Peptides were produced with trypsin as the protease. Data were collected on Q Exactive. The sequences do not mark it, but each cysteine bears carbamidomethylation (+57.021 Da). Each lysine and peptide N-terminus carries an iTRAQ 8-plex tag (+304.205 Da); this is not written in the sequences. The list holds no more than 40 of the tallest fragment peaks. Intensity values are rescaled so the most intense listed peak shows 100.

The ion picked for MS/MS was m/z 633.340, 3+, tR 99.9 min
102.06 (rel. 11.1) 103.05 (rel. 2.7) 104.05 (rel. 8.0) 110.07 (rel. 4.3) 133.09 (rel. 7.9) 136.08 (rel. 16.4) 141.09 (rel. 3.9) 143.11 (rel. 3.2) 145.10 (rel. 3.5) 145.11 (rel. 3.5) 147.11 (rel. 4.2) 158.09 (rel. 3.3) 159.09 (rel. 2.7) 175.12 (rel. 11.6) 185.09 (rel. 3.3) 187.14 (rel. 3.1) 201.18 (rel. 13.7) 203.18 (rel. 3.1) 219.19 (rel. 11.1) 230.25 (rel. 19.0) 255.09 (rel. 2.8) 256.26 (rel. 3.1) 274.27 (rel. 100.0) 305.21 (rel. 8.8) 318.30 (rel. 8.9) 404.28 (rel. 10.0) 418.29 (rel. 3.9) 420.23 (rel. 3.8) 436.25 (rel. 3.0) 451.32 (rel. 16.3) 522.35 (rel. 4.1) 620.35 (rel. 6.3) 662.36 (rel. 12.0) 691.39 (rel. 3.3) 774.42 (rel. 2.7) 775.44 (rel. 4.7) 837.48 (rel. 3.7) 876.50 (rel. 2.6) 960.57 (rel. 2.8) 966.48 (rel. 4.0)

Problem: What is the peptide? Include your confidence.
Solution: VTDATETTITISWR (confidence 99%)

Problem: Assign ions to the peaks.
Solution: y1 = 175.12 | y5 = 662.36 | y6 = 775.44 | y7 = 876.50 | b1 = 404.28 | b3 = 620.35 | b4 = 691.39 | y1-NH3 = 158.09 | b5-H2O = 774.42 | immonium E = 102.06 | immonium W = 159.09 | intact tag = 305.21